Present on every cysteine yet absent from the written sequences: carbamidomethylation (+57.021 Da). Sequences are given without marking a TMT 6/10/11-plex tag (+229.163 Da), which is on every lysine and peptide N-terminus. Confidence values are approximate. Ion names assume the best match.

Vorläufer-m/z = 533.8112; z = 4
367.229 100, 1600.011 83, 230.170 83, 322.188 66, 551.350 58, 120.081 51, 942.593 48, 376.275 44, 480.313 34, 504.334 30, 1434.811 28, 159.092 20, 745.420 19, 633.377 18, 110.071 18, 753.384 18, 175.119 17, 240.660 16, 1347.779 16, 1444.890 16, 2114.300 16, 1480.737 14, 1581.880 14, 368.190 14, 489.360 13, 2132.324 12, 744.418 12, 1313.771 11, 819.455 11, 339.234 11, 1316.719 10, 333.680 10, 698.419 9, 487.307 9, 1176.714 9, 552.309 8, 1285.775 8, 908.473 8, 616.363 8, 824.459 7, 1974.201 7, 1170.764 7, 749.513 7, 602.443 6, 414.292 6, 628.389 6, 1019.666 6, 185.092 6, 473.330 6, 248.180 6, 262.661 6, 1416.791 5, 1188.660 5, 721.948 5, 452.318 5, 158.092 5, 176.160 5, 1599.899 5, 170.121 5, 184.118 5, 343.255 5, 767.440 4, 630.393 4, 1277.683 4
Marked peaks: 110.071: immonium H; 120.081: immonium F; 159.092: immonium W; 184.118: b1++; 230.170: whole tag; 240.660: b2++; 339.234: a1+; 367.229: b1+; 376.275: y1+; 452.318: a2+; 480.313: b2+; 487.307: y2-NH3+; 504.334: y2+; 551.350: b3+; 616.363: internal SGNK; 633.377: y3+; 698.419: b4+; 767.440: b5-H2O+; 819.455: y4+; 824.459: b6-H2O+; 1176.714: y5+; 1285.775: a8+; 1313.771: b8+; 1347.779: y7+; 1416.791: y8-H2O+; 1434.811: y8+; 1581.880: y9+
Match: HIAFSGNKWEQK
Probability correct: 0.99
Modifications: only the fixed ones; Protein: Large ribosomal subunit protein uL13m (MRPL13, Q9BYD1); Taxon: Homo sapiens; Precursor neutral mass: 2131.216 Da; Order not shown by the fragments: G6-N7

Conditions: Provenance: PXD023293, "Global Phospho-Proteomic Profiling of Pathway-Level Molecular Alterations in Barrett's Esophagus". Organism: Homo sapiens. Peptides were produced with trypsin as the protease. Run on Q Exactive HF-X. Fragment m/z values are singly charged equivalents where a charge could be assigned, and as recorded otherwise.